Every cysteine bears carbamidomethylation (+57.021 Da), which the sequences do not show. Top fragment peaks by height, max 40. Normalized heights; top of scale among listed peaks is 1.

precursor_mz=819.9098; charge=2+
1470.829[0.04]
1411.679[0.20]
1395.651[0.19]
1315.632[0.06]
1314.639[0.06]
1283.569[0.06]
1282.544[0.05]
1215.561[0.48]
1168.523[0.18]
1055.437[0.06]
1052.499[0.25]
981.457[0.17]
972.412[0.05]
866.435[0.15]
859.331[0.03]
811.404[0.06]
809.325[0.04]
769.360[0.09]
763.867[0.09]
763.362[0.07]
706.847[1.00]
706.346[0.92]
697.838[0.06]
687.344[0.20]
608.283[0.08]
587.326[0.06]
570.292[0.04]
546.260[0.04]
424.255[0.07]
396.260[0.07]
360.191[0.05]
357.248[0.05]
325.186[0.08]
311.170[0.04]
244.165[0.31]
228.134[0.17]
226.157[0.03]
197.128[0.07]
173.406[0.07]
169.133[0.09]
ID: INPVYADGADHEIPK 99%
Formula: C73H111N19O24
Error: +0.1 ppm
Bonds covered: 9 of 14
Taxon: Ferrimicrobium acidiphilum
Observed mass: 1637.805 Da
Order not fixed by the main ion series: G8-E12, P14-K15
Annotated peaks:
| m/z | ion |
|---|---|
| 244.165 | y2 |
| 357.248 | y3 |
| 866.435 | y8 |
| 981.457 | y9 |
| 1052.499 | y10 |
| 1215.561 | y11 |
| 608.283 | y11 2+ |
| 1314.639 | y12 |
| 1411.679 | y13 |
| 706.346 | y13 2+ |
| 763.362 | y14 2+ |
| 228.134 | b2 |
| 325.186 | b3 |
| 424.255 | b4 |
| 1395.651 | b13 |
| 226.157 | y2-H2O |
| 697.838 | y13-NH3 2+ |
| 570.292 | b5-NH3 |
| 396.260 | a4 |
| 169.133 | int PV-CO |
| 197.128 | int PV |
| 311.170 | int NPV |
| 360.191 | int PVY |
| 706.847 | y13 2+ iso1 |
| 763.867 | y14 2+ iso1 |
| 1315.632 | y12 iso1 |

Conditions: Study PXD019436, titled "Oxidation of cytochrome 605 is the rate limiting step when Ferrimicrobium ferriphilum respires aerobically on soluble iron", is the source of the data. The biological material was derived from Ferrimicrobium acidiphilum DSM 19497. Experimental condition: strain: DSM 19497; material: cells. The proteins had been digested by trypsin. How were the spectra acquired? On Orbitrap Fusion, using HCD.